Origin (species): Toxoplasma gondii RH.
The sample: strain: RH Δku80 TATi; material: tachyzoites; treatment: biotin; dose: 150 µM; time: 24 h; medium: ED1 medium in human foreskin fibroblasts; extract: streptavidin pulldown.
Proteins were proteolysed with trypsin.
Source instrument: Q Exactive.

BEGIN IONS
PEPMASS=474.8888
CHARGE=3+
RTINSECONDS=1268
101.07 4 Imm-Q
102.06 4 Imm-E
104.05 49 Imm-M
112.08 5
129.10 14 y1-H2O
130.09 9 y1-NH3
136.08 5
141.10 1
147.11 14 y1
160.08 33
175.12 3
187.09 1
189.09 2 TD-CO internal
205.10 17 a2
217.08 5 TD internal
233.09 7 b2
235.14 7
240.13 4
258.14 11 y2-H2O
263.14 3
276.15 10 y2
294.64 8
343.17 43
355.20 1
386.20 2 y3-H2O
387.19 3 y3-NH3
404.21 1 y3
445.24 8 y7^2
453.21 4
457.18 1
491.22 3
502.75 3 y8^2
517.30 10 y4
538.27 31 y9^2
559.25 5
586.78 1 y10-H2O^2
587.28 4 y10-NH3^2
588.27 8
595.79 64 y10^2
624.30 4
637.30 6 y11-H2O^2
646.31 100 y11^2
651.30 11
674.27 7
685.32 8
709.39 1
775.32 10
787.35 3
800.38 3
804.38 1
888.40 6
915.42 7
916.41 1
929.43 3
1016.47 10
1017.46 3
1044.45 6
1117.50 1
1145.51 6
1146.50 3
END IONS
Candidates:
1) MTDADRTDLQEK: 99%
Chemical formula: C56H95N17O24S | Calculated monoisotopic mass: 1421.6457 Da | Precursor error: -0.8 ppm | Share of listed intensity explained: 62% | Bond coverage: 9 of 11 | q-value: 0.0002 | Protein: Heat shock protein (BN1205_000570, B6KHU4) | Residues: 657-668 | Taxon: Toxoplasma gondii | Residues the ladder does not order: R6-D8